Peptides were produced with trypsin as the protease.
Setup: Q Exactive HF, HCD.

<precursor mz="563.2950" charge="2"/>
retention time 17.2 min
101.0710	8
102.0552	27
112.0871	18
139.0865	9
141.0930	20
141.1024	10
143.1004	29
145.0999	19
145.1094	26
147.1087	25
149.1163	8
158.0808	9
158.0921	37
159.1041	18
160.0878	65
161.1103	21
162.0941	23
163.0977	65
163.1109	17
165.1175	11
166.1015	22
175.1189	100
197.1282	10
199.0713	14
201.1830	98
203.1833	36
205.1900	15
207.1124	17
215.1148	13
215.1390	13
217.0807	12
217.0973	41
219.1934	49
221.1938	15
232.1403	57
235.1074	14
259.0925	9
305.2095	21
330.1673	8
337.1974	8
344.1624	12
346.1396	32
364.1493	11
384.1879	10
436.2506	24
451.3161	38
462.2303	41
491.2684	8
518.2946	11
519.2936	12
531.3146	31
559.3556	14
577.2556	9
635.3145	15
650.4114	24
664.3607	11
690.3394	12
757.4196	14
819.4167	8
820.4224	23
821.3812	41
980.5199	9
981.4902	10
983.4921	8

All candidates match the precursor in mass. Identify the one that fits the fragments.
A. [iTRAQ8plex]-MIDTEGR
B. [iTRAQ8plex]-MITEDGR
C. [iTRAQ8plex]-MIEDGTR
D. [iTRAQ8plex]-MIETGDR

Answer A: [iTRAQ8plex]-MIDTEGR. Matched b and y ions per candidate: 7 for A, 5 for B, 4 for C and 4 for D.

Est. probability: 95%
Ions assigned: Imm-E at 102.0552, Imm-R-NH3 at 112.0871, y1-NH3 at 158.0921, y1 at 175.1189, y2-NH3 at 215.1148, y2 at 232.1403, intact tag at 305.2095, internal-IDT at 330.1673, b1 at 436.2506, y4 at 462.2303, y5 at 577.2556, b3 at 664.3607, y6 at 690.3394